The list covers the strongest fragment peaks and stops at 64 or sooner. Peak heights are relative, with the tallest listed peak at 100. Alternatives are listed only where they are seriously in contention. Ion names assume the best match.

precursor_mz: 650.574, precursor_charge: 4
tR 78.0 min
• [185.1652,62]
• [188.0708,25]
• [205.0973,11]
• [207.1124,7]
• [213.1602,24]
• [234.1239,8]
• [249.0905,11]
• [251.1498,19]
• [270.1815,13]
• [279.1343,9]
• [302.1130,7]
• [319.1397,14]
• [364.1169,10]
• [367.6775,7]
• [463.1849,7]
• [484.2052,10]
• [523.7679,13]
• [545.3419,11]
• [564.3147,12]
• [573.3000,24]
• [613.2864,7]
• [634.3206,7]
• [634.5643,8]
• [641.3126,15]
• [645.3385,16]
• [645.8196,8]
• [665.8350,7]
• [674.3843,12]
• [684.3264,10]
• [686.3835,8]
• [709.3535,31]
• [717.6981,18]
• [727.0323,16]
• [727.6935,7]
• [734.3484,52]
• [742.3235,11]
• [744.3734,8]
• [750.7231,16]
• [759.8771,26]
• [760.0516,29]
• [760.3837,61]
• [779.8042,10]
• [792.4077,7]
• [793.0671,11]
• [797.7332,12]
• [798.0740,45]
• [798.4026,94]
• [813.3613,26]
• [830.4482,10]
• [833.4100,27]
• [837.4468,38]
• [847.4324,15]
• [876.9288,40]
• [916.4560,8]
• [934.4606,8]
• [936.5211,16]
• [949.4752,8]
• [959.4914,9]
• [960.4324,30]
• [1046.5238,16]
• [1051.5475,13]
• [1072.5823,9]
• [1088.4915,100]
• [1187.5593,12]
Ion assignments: 251.1498: b2 | 367.6775: b6 2+ | 484.2052: internal PEEQ | 645.3385: y5 | 665.8350: y11 2+ | 709.3535: y12 2+ | 734.3484: b6 | 759.8771: y13 2+ | 830.4482: y7 | 833.4100: y14 2+ | 847.4324: b7 | 876.9288: y15 2+ | 916.4560: b8-H2O | 934.4606: b8 | 959.4914: y8 | 1072.5823: y9
Peptide call: LHPEEQISFTSEEIEGKPTHYK
Match probability: 99%
Lower-ranked matches: nothing close
Mods: none | Formula: C116H175N29O39 | Calculated monoisotopic mass: 2598.2602 Da | Intensity explained: 24% | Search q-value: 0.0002 | Organism: Saccharomyces cerevisiae | Neutral mass: 2598.267 Da | Residues the ladder does not order: L1-H2, P3-Q6, G16-K17, P18-K22

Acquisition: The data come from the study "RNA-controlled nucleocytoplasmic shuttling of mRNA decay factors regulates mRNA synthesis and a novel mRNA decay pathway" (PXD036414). Sample from Saccharomyces cerevisiae. The proteins had been digested by trypsin. Data were collected with HCD fragmentation on Q Exactive.